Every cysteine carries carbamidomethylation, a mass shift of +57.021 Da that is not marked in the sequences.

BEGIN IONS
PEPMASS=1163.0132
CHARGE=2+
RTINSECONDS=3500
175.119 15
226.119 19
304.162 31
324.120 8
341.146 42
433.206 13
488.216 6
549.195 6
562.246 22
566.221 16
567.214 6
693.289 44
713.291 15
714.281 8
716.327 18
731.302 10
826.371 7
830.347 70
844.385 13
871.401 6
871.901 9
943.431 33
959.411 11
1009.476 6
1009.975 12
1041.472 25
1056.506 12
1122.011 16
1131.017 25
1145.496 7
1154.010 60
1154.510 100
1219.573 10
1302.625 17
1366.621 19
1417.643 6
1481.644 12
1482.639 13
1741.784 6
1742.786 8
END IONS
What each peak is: y1 = 175.12, y2 = 304.16, y3 = 433.21, y4 = 562.25, y5 = 693.29, y6 = 830.35, y7 = 943.43, y8 = 1056.51, y9 = 1219.57, y10 = 1366.62, y11 = 1481.64, y13 = 1741.78, y13++ = 871.40, y16++ = 1041.47, b3 = 341.15, b6 = 731.30, b7 = 844.39, b8 = 959.41, y10-CH4SO = 1302.63, y11-CH4SO = 1417.64, y16-CH4SO++ = 1009.48, b3-NH3 = 324.12, b5-H2O = 566.22, b6-H2O = 713.29, b7-H2O = 826.37, prec-CH4SO++ = 1131.02, prec-H2O++ = 1154.01, prec-NH3++ = 1154.51, PQ internal = 226.12, PQDF internal = 488.22, PQDFID internal = 716.33, y13++ isotope = 871.90, y16-CH4SO++ isotope = 1009.98, y11 isotope = 1482.64, y13 isotope = 1742.79
Rank 1: ENPQDFIDM[+15.9949]YLLHMEEER
Assignment confidence: firm, 99%
PTMs: oxidation on M9
Chemical formula: C100H149N25O35S2
Share of listed intensity explained: 94%
Bonds covered: 15 of 17
Protein: Cytochrome P450 2U1 (CYP2U1, Q7Z449)
Protein positions: 312-329
Protein's organism: Homo sapiens

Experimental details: organism=Homo sapiens. Digestion: trypsin. Fragment ions were generated by HCD.